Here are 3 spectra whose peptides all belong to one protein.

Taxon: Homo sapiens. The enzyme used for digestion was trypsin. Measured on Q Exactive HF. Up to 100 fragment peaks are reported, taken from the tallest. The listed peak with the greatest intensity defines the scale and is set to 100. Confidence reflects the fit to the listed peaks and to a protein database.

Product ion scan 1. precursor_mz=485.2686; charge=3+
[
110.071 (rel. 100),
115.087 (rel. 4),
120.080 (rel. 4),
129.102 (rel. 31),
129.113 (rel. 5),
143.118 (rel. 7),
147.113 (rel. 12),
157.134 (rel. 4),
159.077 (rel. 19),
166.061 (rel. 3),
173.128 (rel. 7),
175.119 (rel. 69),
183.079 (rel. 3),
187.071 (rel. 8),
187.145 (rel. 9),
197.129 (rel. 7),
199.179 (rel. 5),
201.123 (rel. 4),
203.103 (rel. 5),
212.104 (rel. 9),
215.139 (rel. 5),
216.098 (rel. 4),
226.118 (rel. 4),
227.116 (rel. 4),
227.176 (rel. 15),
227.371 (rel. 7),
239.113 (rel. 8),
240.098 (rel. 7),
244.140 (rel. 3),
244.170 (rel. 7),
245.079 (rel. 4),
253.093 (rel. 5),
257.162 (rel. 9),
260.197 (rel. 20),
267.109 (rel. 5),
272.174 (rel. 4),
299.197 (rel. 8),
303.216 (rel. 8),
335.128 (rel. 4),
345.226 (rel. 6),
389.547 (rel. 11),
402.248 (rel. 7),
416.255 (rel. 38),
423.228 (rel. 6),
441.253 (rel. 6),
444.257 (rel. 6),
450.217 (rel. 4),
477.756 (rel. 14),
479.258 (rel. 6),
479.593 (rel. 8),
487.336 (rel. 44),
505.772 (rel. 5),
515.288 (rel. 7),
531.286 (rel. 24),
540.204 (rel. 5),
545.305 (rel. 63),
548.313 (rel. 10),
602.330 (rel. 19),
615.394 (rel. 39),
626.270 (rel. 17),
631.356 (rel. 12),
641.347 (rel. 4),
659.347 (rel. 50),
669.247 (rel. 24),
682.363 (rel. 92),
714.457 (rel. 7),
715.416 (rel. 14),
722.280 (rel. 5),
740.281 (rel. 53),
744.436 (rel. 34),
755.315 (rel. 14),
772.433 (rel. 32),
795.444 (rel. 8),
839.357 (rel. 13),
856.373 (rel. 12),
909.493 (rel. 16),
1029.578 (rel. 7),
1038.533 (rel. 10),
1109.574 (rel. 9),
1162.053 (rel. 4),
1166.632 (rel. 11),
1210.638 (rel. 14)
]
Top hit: SRSLSQIHEAAVR
Estimated confidence: 0.99
Could also be: none
Fragment assignments: imm. H at 110.071, y6+ at 682.363, y1+ at 175.119, y5+ at 545.305, b6+ at 659.347, a7+ at 744.436, b7+ at 772.433, b5+ at 531.286, b8+ at 909.493, y11+ at 1210.638, a6+ at 631.356, b9+ at 1038.533, b10+ at 1109.574, y2-NH3+ at 257.162, internal HE-CO at 239.113, y7+ at 795.444, parent-NH3+++ at 479.593, internal SL-CO at 173.128, parent-H2O+++ at 479.258, y3+ at 345.226, b4+ at 444.257, y9++ at 505.772, internal HE at 267.109, imm. R at 129.113, internal SL at 201.123, internal SQ at 216.098, b2-NH3+ at 227.116, b2+ at 244.140
Likely interfering peptide: DATHDEAVQALKR/3 at m/z 485.25, with b2+ at 187.071, y2+ at 303.216, y4+ at 487.336, b5+ at 540.204, y5+ at 615.394, b6+ at 669.247, y6+ at 714.457, b7+ at 740.281, b8+ at 839.357, y10+ at 1166.632

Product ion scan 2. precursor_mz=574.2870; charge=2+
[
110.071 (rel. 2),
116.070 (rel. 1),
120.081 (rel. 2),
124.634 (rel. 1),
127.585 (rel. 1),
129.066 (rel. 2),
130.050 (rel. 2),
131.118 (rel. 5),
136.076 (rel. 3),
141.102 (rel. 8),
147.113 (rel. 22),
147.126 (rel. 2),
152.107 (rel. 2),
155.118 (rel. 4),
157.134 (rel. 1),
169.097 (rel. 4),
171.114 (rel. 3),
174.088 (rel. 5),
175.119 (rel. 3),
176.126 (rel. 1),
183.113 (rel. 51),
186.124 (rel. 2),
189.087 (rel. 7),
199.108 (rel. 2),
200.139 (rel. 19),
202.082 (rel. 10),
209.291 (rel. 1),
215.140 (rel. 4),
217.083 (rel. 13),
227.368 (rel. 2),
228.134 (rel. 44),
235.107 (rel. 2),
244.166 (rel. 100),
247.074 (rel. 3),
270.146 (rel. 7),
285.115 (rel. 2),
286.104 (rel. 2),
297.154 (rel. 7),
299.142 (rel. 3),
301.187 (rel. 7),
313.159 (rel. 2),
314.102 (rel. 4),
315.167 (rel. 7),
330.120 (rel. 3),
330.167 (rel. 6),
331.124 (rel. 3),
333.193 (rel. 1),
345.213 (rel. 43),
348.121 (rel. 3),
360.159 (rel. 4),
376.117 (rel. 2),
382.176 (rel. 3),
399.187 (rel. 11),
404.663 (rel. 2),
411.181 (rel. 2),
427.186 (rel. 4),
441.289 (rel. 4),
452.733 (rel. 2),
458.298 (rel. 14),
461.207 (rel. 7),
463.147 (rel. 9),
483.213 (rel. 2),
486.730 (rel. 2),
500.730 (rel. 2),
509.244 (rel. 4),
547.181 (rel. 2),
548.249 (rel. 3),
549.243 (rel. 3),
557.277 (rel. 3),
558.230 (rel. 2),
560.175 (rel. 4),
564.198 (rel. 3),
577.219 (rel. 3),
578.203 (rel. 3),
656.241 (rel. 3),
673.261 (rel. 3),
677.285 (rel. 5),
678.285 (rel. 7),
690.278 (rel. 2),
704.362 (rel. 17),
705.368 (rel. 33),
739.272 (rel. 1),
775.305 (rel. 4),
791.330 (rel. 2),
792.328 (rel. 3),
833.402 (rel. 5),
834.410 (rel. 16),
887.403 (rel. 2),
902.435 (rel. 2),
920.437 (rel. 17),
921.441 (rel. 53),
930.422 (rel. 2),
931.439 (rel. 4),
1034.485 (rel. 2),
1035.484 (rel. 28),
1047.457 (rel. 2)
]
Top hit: LNSEMDITPK
Estimated confidence: 0.99
Could also be: none
Fragment assignments: y2+ at 244.166, b2+ at 228.134, y3+ at 345.213, y1+ at 147.113, a2+ at 200.139, y6+ at 704.362, y8+ at 920.437, y4+ at 458.298, internal SE at 217.083, internal NS at 202.082, internal SEMD at 463.147, internal SE-CO at 189.087, b3-H2O+ at 297.154, b3+ at 315.167, internal MDIT at 461.207, internal DIT at 330.167, y7+ at 833.402, internal NS-CO at 174.088, internal IT at 215.140, b4-NH3+ at 427.186, internal MDI at 360.159, internal TP-CO at 171.114, internal NSE at 331.124, internal MD at 247.074, internal SEM at 348.121, internal EMD at 376.117, b5-NH3+ at 558.230, y8-H2O+ at 902.435, b6+ at 690.278, internal TP at 199.108, y9+ at 1034.485

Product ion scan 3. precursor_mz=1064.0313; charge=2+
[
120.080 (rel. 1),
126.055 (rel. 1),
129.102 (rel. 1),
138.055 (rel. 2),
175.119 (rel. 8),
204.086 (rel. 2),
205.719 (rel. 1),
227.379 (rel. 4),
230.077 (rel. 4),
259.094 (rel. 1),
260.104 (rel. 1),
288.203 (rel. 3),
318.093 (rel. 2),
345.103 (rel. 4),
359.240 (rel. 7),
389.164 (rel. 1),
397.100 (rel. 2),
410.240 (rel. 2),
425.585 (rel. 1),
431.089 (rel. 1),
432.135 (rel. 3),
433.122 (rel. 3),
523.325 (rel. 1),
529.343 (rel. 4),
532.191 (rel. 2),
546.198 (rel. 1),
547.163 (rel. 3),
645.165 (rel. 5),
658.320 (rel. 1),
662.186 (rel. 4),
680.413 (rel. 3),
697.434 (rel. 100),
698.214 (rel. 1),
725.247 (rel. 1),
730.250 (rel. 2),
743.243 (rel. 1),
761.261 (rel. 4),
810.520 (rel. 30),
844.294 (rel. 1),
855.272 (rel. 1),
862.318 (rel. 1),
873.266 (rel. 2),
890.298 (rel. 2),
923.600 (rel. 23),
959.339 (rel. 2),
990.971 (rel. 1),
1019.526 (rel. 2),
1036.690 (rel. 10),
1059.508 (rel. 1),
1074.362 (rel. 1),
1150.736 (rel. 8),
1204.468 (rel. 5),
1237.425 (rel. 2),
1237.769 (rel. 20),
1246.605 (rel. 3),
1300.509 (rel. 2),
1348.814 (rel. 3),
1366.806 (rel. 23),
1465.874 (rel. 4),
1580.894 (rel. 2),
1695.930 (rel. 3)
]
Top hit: DNDSDDVESNLLLPAGIALR
Estimated confidence: 0.99
Could also be: none
Fragment assignments: y7+ at 697.434, y8+ at 810.520, y13+ at 1366.806, y9+ at 923.600, y12+ at 1237.769, y10+ at 1036.690, y1+ at 175.119, y11+ at 1150.736, y3+ at 359.240, b11+ at 1204.468, b6-NH3+ at 645.165, b6+ at 662.186, y14+ at 1465.874, b3+ at 345.103, b7+ at 761.261, b2+ at 230.077, y5+ at 529.343, b5+ at 547.163, y7-NH3+ at 680.413, b4+ at 432.135, internal DSDD at 433.122, y2+ at 288.203, y16+ at 1695.930, b8-NH3+ at 873.266, y15+ at 1580.894, internal PAGIA at 410.240, internal DSD at 318.093, b8+ at 890.298, b12-NH3+ at 1300.509, internal PAGIAL at 523.325, b10-NH3+ at 1074.362, b7-H2O+ at 743.243

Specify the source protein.
Myoferlin (MYOF, Q9NZM1).